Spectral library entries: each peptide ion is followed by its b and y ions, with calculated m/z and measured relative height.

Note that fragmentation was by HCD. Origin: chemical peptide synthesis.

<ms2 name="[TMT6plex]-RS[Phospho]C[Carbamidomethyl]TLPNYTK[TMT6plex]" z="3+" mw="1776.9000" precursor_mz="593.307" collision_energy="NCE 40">
<mz>193.639 277.138 320.697 357.154 376.276 377.718 386.271 407.678 426.245 464.220 477.323 569.768 640.387 754.430 851.482 964.567</mz>
<y>11 29 2 12 100 2 14 19 13 5 99 8 65 46 83 4</y>
<ion>"b1^2" "b2^2" "y3^2" "b3^2" "y1" "y4^2" "b1" "b4^2" "y5^2" "b5^2" "y2" "b7^2" "y3" "y4" "y5" "y6"</ion>
</ms2>

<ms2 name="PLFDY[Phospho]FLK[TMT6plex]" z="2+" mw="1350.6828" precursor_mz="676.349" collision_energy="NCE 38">
<mz>211.144 358.213 376.276 473.239 489.360 497.746 571.280 636.428 716.269 863.338 879.458 994.485 1141.553 1254.637</mz>
<y>70 7 100 17 66 3 6 49 6 2 32 34 25 3</y>
<ion>"b2" "b3" "y1" "b4" "y2" "y5^2" "y6^2" "y3" "b5" "b6" "y4" "y5" "y6" "y7"</ion>
</ms2>

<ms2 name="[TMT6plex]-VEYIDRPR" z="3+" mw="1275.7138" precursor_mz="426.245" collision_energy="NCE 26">
<mz>175.119 214.640 272.172 328.696 329.239 410.227 428.273 458.281 474.749 503.282 543.300 551.808 621.345 734.429 849.456 948.490</mz>
<y>24 100 21 2 13 53 10 73 10 17 9 12 68 7 39 3</y>
<ion>"y1" "y3^2" "y2" "y5^2" "b1" "y6^2" "y3" "b2" "y7^2" "b6^2" "y4" "b7^2" "b3" "b4" "b5" "y7"</ion>
</ms2>

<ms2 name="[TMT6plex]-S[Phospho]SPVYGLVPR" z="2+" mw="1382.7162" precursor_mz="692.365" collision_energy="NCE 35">
<mz>175.119 272.172 371.240 397.169 450.769 484.201 484.324 541.346 680.322 704.409 843.385 987.562 1013.491 1112.559</mz>
<y>36 100 21 67 5 13 6 31 19 30 10 64 23 28</y>
<ion>"y1" "y2" "y3" "b1" "y8^2" "b2" "y4" "y5" "b4" "y6" "b5" "y9" "b7" "b8"</ion>
</ms2>

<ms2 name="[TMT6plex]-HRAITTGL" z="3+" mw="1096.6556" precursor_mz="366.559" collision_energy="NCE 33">
<mz>132.102 189.123 262.169 297.687 354.229 404.753 455.277 483.788 523.330 594.367 808.499</mz>
<y>83 37 28 28 26 35 50 100 2 2 2</y>
<ion>"y1" "y2" "b2^2" "b3^2" "b4^2" "b5^2" "b6^2" "b7^2" "b2" "b3" "b5"</ion>
</ms2>

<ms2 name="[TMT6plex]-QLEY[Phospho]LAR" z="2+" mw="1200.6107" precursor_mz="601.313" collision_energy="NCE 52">
<mz>175.119 246.156 358.229 359.240 471.313 600.355 602.270 731.312 843.385 844.396</mz>
<y>100 20 99 17 49 78 6 2 5 5</y>
<ion>"y1" "y2" "b1" "y3" "b2" "b3" "y4" "y5" "b4" "y6"</ion>
</ms2>